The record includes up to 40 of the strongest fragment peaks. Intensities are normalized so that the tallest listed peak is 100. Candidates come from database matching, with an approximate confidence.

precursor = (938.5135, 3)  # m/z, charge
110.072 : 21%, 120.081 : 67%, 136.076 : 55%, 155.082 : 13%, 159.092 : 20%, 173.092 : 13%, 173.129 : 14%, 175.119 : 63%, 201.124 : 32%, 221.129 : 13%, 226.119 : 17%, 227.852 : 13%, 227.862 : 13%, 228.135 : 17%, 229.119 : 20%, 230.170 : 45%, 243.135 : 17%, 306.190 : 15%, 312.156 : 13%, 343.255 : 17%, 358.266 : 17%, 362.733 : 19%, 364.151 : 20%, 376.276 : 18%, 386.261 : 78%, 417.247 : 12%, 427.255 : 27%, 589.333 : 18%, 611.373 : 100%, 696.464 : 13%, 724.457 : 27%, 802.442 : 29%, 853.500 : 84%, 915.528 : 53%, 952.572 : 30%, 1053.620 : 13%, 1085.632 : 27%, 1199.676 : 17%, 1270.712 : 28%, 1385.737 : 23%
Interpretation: [TMT6plex]-GVPQIEVTFDIDANGILNVTALER
Confidence: confident
Molecular formula: C122[13C]4H206N31[15N]O40 | Calculated monoisotopic mass: 2812.5174 Da | Precursor error: +0.5 ppm | Intensity explained: 79% | Backbone bonds with an ion: 15 of 23 | Protein match: Heat shock 70 kDa protein cognate 4 (Hsc70-4, P11147) | Organism: Drosophila melanogaster
Assigned peaks: 611.37 [b4], 853.50 [b6], 386.26 [b2], 120.08 [immonium F], 175.12 [y1], 915.53 [y8], 230.17 [tag ion], 201.12 [internal-VT], 952.57 [b7], 802.44 [y7], 1270.71 [y12], 1085.63 [y10], 724.46 [b5], 1385.74 [y13], 229.12 [internal-EV], 364.15 [internal-TFD], 589.33 [y5], 1199.68 [y11], 243.14 [internal-IE], 358.27 [a2], 226.12 [internal-PQ], 228.14 [internal-LN], 173.13 [internal-VT-CO], 173.09 [internal-TA], 696.46 [a5], 1053.62 [b8], 155.08 [internal-TA-H2O], 417.25 [y3]

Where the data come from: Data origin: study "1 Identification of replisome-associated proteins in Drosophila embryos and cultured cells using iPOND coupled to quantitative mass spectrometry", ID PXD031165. This one is from Drosophila melanogaster. Experimental condition: extract: iPOND streptavidin pull-down of EdU-labelled nascent chromatin; multiplexed conditions: EdU pulse and thymidine chase replicates. Digestion was done with trypsin. The experiment used HCD for fragmentation.